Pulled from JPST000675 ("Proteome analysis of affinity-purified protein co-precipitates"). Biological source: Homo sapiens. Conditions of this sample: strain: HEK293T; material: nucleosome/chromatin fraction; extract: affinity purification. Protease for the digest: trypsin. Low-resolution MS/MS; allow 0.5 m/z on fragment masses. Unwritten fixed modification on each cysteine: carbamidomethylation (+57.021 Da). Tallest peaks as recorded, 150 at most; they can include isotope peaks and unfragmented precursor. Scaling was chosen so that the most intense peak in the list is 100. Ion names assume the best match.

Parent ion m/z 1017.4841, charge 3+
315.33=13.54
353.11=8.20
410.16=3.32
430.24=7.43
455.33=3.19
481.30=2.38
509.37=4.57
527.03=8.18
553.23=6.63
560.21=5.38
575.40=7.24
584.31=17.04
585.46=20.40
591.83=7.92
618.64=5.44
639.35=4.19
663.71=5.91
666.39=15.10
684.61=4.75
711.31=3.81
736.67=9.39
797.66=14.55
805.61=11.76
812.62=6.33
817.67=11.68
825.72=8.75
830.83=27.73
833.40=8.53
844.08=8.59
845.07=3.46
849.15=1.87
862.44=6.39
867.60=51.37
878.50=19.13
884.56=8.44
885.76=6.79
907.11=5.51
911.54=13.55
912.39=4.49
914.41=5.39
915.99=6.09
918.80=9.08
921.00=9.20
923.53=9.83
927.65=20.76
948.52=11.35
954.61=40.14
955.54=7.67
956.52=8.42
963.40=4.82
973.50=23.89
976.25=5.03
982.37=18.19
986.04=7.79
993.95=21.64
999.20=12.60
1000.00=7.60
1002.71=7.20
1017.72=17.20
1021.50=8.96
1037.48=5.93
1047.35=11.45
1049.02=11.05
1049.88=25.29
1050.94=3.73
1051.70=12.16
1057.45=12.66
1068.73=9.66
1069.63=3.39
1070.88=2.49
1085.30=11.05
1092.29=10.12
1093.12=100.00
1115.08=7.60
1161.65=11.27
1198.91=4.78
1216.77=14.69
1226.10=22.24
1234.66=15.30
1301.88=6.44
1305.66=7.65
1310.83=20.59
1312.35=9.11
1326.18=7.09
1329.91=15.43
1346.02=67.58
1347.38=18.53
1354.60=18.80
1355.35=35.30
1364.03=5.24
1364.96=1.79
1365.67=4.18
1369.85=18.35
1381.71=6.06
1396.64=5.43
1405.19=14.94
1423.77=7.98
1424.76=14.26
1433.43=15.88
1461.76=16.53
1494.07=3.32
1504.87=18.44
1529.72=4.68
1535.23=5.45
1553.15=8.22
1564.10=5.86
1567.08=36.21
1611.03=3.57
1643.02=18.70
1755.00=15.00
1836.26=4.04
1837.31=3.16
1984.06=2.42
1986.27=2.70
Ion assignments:
m/z 315.33: y3
m/z 430.24: y4
m/z 584.31: y6
m/z 666.39: y7-NH3
m/z 805.61: b16^2
m/z 833.40: a9
m/z 844.08: y16^2
m/z 867.60: y9
m/z 918.80: b18^2
m/z 948.52: b10
m/z 954.61: y10
m/z 955.54: y10 M+1
m/z 1049.02: b20^2
m/z 1068.73: y11
m/z 1069.63: y11 M+1
m/z 1310.83: y13-H2O
m/z 1346.02: y26-H2O^2
m/z 1354.60: y26^2
Suggested sequence: VSGVPSSCSSSSLENMLLFNSPSVGPDAPK
Conf.: 0.90
Other candidates: -
Precursor error: -2.2 ppm
Explained intensity: 24%
Backbone bonds with an ion: 11 of 29
From protein: Protein Jade-1 (JADE1, Q6IE81)
Species: Homo sapiens
Neutral mass: 3049.430 Da